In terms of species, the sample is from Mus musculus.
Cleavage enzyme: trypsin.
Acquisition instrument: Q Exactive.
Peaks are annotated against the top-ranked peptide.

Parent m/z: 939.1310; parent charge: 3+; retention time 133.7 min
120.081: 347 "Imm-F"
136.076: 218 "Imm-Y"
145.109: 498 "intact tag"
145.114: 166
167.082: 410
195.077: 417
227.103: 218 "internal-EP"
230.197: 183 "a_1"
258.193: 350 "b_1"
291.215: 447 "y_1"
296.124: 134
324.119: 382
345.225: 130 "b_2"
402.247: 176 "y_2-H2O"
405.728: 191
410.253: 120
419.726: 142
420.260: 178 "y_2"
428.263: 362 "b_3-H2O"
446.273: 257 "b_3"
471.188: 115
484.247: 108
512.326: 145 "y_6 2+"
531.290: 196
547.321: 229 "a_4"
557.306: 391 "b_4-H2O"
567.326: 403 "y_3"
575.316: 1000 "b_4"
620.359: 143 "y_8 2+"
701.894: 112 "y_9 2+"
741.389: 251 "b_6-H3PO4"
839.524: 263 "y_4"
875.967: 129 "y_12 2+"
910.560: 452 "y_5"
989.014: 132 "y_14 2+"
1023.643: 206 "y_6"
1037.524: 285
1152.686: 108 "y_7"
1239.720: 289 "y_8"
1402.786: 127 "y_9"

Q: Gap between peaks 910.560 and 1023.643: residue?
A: Gap of 113.083 observed, consistent with residue mass 113.084 for leucine or isoleucine (L/I).

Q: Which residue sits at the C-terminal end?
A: Lysine (K)

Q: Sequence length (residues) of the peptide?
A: 20 residues in total.

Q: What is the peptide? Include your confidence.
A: [+144.1021]-LSTEPS[+79.9663]PEFSNYSEIAK[+144.1021]FEK[+144.1021]
Match confidence: confident

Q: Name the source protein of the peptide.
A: Reticulon-4 (Rtn4, Q99P72), residues 685 to 704.

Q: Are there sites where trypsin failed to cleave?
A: 1 altogether: after K17.

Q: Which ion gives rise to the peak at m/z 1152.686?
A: You are looking at y_7 at m/z 1152.686, which corresponds to the last 7 residues (EIAKFEK), charge 1+.

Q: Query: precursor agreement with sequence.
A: The theoretical value, m/z 939.1316, yields a relative error of -0.7 ppm.